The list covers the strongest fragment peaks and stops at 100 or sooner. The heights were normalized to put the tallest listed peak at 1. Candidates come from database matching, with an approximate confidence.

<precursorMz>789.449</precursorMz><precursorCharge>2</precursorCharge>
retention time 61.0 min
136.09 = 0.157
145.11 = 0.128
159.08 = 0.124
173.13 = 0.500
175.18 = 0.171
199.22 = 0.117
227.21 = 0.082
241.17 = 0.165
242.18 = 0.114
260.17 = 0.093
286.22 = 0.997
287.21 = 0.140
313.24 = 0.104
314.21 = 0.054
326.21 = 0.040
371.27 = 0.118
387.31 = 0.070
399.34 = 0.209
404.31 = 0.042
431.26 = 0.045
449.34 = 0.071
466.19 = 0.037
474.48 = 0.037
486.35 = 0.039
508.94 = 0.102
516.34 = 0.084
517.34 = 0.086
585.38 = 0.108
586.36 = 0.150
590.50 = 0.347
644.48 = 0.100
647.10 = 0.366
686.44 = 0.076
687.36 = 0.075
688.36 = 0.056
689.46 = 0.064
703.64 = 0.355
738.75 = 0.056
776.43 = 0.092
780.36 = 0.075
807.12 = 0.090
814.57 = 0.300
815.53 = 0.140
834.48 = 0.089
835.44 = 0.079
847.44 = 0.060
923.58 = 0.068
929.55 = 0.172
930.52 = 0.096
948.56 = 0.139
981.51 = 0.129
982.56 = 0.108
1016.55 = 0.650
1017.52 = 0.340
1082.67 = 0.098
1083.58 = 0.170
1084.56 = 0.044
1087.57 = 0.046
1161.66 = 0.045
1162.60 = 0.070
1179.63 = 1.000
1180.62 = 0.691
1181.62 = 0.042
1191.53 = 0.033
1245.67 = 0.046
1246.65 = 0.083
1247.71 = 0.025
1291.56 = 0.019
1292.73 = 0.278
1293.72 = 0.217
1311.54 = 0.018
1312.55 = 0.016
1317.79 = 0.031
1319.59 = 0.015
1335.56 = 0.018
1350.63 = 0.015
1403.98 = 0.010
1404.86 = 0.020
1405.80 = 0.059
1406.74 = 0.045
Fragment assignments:
* 175.18 = y1 +R
* 387.31 = y3 +VL
* 516.34 = y4 +E
* 644.48 = y5 +K
* 814.57 = y7 +GL
* 929.55 = y8 +D
* 1016.55 = y9 +S
* 508.94 = y9(2+)
* 1179.63 = y10 +Y
* 590.50 = y10(2+)
* 1292.73 = y11 +I
* 647.10 = y11(2+)
* 1405.80 = y12 +L
* 703.64 = y12(2+)
* 173.13 = b2 +TA
* 286.22 = b3 +L
* 399.34 = b4 +I
* 1191.53 = b11
* 1161.66 = y10-18
* 1162.60 = y10-17
* 145.11 = a2
* 371.27 = a4
* 136.09 = Imm-Y
* 815.53 = y7 iso1
* 930.52 = y8 iso1
* 1017.52 = y9 iso1
* 1180.62 = y10 iso1
* 1293.72 = y11 iso1
* 1406.74 = y12 iso1
Peptide candidates:
1) TALIYSDGLKEVLR | 99%
Theoretical neutral mass: 1576.8825 Da
Share of listed intensity explained: 68%
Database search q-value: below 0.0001
Source protein: Kinetochore-associated protein 1 (KNTC1, P50748)
Protein positions: 504-517
Precursor neutral mass: 1576.883 Da

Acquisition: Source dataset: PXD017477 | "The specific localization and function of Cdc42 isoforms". Source species: Homo sapiens. The sample: strain: HEK; material: cell lysate; extract: GFP-Trap immunoprecipitation, on-bead trypsin/LysC digest; time: 2 days after transfection. For digestion, trypsin was used. Measured on Orbitrap Fusion (HCD). Expect fragment mass errors of up to 0.5 m/z.